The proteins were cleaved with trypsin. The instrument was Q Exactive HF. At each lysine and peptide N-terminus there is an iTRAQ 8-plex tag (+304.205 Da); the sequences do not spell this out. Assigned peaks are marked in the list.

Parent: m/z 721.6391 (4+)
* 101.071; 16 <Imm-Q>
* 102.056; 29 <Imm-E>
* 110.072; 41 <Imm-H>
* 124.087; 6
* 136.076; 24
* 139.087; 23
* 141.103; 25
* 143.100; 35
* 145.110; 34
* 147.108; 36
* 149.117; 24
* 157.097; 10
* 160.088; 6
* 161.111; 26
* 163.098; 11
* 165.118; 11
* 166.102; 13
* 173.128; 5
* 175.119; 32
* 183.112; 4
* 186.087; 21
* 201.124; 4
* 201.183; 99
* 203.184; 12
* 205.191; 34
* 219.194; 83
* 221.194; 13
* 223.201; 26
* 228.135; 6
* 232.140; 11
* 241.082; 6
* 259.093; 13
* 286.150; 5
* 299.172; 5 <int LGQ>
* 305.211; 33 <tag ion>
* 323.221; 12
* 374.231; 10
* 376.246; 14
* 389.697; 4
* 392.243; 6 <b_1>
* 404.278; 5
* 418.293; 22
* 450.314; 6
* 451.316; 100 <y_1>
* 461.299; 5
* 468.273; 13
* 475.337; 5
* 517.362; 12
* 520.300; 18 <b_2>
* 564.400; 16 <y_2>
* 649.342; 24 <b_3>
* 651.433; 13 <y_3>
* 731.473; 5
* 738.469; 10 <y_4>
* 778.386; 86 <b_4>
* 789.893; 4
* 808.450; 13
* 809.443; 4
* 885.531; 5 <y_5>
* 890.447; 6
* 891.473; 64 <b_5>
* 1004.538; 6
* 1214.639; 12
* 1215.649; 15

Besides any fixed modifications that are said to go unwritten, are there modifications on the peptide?
No, there is none to report.

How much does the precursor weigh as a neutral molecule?
From (m/z − 1.00728) × 4 we get 2882.527 Da.

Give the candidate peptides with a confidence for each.
SQEELLGQVQTSHQEFSSLK (firm, 99%)

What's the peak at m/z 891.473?
The peak at m/z 891.473 is b_5: the first 5 residues (SQEEL), charge 1+.

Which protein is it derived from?
Programmed cell death 6-interacting protein (A0A3Q1FN14), residues 625 to 644.